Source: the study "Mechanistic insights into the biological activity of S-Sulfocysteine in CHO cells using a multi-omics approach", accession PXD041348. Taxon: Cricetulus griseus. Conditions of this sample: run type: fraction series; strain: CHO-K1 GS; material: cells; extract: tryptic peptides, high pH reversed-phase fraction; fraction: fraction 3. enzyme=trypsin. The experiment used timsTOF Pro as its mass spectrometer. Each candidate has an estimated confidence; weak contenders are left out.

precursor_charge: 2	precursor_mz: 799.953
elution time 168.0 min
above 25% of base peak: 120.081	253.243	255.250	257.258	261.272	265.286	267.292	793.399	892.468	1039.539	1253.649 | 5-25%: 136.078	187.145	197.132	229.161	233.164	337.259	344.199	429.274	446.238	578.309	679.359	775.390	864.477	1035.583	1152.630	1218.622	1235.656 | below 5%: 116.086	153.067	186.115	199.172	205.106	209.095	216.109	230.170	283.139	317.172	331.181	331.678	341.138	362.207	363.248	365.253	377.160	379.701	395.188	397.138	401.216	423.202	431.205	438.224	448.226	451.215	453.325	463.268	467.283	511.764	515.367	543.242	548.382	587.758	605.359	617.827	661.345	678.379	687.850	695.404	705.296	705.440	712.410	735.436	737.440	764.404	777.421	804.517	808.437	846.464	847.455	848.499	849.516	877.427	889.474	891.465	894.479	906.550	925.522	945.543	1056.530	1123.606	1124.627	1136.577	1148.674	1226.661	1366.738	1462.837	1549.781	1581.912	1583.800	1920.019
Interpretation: [+304.2071]-GTDTNVFITILT (near certain)
Modified residues: a TMTpro tag on the N-terminus | Molecular formula: C66[13C]7H120N14[15N]2O23 | Calculated mass: 1597.8888 Da | Matched intensity: 48% | Cleavages seen: 8 of 11 | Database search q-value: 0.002 | Measured neutral mass: 1597.891 Da | Peptide ends: one end was not made by the enzyme | Residues the ladder does not order: G1-D3, L11-T12
Fragment assignments:
  892.468 b6
  793.399 b5
  120.081 imm. F
  1039.539 b7
  1253.649 b9
  1235.656 b9-H2O
  679.359 b4
  864.477 a6
  578.309 b3
  344.199 FIT-H2O internal
  429.274 y4-H2O
  775.390 b5-H2O
  1152.630 b8
  362.207 FIT internal
  1366.738 b10
  661.345 b4-H2O
  1462.837 b11-NH3
  1124.627 a8